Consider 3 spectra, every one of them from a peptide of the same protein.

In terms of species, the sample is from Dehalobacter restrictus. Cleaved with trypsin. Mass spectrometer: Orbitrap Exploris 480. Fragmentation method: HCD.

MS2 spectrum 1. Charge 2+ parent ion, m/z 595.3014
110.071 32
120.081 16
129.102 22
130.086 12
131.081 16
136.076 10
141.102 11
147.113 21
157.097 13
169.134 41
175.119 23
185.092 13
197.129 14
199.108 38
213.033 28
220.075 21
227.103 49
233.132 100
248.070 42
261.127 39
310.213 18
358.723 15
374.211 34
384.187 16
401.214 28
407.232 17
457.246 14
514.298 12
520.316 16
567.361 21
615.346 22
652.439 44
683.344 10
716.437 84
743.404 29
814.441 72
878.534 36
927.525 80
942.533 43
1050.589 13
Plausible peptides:
1. SC[+57.0215]PEPVIM[+15.9949]IK - 99%
Marked peaks:
129.102 → y1-H2O
130.086 → y1-NH3
147.113 → y1
220.075 → a2
248.070 → b2
310.213 → internal PVI
358.723 → y6 2+
407.232 → y3
457.246 → internal PVIM[+15.9949]
520.316 → y4
652.439 → y6-CH4SO
683.344 → internal PEPVIM[+15.9949]
716.437 → y6
878.534 → y8-CH4SO
942.533 → y8
Probable second peptide in the scan: M[+15.9949]ILAQTLPER, 2+, precursor 594.33. Ions: y1 175.119, b2 261.127, b3 374.211, y3 401.214, y4 514.298, y5 615.346, y6 743.404, y7 814.441, y8 927.525

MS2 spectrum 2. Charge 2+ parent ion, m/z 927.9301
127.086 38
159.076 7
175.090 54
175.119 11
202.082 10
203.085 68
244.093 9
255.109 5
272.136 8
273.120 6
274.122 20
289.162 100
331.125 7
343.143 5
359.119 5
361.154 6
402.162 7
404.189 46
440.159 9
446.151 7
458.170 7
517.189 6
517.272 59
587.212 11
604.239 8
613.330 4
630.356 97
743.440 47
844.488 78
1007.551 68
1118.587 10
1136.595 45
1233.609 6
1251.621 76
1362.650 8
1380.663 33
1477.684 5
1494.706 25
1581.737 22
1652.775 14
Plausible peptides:
1. AMASNEDEYTILLDNR - 99%
Marked peaks:
159.076 → internal AS
175.090 → a2
175.119 → y1
202.082 → internal SN
203.085 → b2
244.093 → internal NE
255.109 → internal ASN-H2O
272.136 → y2-NH3
273.120 → internal ASN
274.122 → b3
289.162 → y2
331.125 → internal SNE
343.143 → b4-H2O
359.119 → internal NED
361.154 → b4
402.162 → internal ASNE
404.189 → y3
446.151 → internal SNED
458.170 → b5-NH3
517.272 → y4
587.212 → b6-NH3
604.239 → b6
613.330 → y5-NH3
630.356 → y5
743.440 → y6
844.488 → y7
1007.551 → y8
1118.587 → y9-H2O
1136.595 → y9
1233.609 → y10-H2O
1251.621 → y10
1362.650 → y11-H2O
1380.663 → y11
1477.684 → y12-NH3
1494.706 → y12
1581.737 → y13
1652.775 → y14

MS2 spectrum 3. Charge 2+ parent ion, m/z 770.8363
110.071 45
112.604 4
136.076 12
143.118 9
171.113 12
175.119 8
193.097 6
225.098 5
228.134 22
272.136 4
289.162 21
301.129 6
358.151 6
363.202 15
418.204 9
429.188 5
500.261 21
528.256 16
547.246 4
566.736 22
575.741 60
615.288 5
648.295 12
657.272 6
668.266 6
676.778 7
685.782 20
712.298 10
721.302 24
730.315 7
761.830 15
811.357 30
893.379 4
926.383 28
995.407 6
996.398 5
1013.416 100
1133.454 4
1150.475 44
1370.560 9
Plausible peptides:
1. VAGYHSDYTEENR - 99%
Marked peaks:
110.071 → imm H
136.076 → imm Y
143.118 → a2
171.113 → b2
175.119 → y1
225.098 → internal HS
228.134 → b3
272.136 → y2-NH3
289.162 → y2
301.129 → internal YH
358.151 → internal GYH
418.204 → y3
429.188 → internal AGYH
500.261 → a5
528.256 → b5
547.246 → y4
566.736 → y9-H2O 2+
575.741 → y9 2+
615.288 → b6
648.295 → y5
657.272 → y10 2+
676.778 → y11-H2O 2+
685.782 → y11 2+
712.298 → b7-H2O
721.302 → y12 2+
730.315 → b7
761.830 → parent-H2O 2+
811.357 → y6
893.379 → b8
926.383 → y7
995.407 → y8-H2O
996.398 → y8-NH3
1013.416 → y8
1133.454 → y9-NH3
1150.475 → y9
1370.560 → y11

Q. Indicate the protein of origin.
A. Preprotein translocase subunit TatB (GQ588_13090, A0A857DMM5).

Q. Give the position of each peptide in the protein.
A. SCPEPVIMIK (10-19), AMASNEDEYTILLDNR (21-36), VAGYHSDYTEENR (48-60).

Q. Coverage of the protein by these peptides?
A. The protein has 69 residues and they cover 39 of them (57%).